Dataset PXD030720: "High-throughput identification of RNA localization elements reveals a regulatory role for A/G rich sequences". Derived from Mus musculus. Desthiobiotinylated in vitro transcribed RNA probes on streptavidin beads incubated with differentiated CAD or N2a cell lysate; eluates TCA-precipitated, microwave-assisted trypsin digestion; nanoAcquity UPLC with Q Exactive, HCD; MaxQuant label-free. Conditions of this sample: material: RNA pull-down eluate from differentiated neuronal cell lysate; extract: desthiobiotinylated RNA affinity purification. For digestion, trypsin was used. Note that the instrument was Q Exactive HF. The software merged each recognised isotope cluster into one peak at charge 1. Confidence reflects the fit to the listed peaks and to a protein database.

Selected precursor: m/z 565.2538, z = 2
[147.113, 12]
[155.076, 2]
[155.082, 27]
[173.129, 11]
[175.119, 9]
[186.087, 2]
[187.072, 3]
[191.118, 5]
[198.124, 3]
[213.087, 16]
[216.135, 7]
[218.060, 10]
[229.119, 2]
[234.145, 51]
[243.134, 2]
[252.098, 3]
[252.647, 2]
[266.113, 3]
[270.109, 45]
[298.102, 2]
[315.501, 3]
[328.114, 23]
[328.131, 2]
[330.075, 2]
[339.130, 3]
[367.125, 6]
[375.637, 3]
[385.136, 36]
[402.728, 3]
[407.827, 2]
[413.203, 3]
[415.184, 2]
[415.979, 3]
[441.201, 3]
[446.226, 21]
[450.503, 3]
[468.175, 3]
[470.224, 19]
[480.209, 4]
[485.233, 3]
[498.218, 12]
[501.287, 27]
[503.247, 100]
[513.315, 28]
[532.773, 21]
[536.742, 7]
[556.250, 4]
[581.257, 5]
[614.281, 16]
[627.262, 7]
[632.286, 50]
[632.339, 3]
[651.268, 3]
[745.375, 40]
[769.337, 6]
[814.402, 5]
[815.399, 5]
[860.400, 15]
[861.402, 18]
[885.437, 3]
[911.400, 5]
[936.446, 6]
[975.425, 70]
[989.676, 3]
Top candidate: GPDDLEGPDSK (99%)
Modifications: none
Chemical formula: C46H72N12O21
Calculated mass: 1128.4935 Da
Intensity explained: 74%
Bonds covered: 9 of 10
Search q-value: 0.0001
Source protein: Protein PRRC2A (Prrc2a, Q7TSC1)
Protein's organism: Mus musculus
Neutral mass: 1128.493 Da
Order taken from the database: P8-D9
Peak assignments:
y1+: 147.113
b2+: 155.082
EG internal: 187.072
PD internal: 213.087
y2-H2O+: 216.135
DL internal: 229.119
y2+: 234.145
LE internal: 243.134
b3-H2O+: 252.098
b3+: 270.109
PDD internal: 328.114
b4-H2O+: 367.125
b4+: 385.136
DLEG internal: 415.184
PDDL internal: 441.201
y4+: 446.226
a5+: 470.224
b5-H2O+: 480.209
y5-H2O+: 485.233
b5+: 498.218
y5+: 503.247
y10++: 536.742
precursor-H2O++: 556.250
y6-H2O+: 614.281
b6+: 627.262
y6+: 632.286
y7+: 745.375
y8+: 860.400
y9+: 975.425